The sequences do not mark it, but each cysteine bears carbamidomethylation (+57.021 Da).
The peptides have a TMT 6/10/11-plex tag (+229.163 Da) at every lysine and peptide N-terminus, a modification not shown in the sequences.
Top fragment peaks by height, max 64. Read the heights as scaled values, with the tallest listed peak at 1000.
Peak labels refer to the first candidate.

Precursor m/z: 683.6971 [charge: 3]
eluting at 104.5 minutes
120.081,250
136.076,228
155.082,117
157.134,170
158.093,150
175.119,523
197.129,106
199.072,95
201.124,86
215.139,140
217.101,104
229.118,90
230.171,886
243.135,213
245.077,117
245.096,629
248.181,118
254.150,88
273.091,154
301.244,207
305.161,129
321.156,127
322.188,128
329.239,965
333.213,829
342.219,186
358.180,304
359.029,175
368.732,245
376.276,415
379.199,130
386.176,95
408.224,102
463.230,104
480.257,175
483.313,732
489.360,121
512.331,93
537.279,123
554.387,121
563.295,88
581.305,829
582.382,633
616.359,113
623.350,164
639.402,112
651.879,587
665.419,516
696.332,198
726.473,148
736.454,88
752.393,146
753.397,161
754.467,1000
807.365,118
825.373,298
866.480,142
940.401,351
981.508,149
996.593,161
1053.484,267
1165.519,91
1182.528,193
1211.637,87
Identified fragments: imm F at 120.081; internal PG at 155.082; y1-NH3 at 158.093; y1 at 175.119; internal VT at 201.124; internal IE-CO at 215.139; internal LD at 229.118; tag ion at 230.171; internal IE at 243.135; internal DE at 245.077; internal PGV at 254.150; a1 at 301.244; y2-NH3 at 305.161; y2 at 322.188; b1 at 329.239; y4-NH3 at 463.230; y4 at 480.257; b3 at 483.313; a4 at 554.387; y5-H2O at 563.295; y5 at 581.305; b4 at 582.382; b5-H2O at 665.419; y6 at 696.332; a6 at 726.473; b6-H2O at 736.454; b6 at 754.467; y7-H2O at 807.365; y7 at 825.373; y8 at 940.401; b8 at 996.593; y9 at 1053.484; y10 at 1182.528
Proposed sequence: VPGVTAIELDEDTGTFR (confident, 99%)
Modifications: only the fixed ones | Calculated monoisotopic mass: 2048.0629 Da | Precursor error: +3.2 ppm | Matched intensity: 62% | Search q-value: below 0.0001 | Protein: RNA-binding protein FXR1 (Fxr1, Q61584) | Location: 247-263 | Organism: Mus musculus | Stretches of unproven order: P2-G3, T5-A6, G14-T15

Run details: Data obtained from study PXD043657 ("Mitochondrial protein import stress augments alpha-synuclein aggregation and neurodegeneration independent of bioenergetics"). This sample is of Mus musculus origin. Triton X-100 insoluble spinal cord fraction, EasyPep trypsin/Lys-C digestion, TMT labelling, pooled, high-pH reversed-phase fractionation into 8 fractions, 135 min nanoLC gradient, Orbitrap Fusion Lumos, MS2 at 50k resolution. Experimental condition: material: spinal cord, Triton X-100 insoluble fraction; extract: 0.5% Triton X-100 insoluble fraction. The digesting enzyme was trypsin. Which instrument? Orbitrap Fusion Lumos.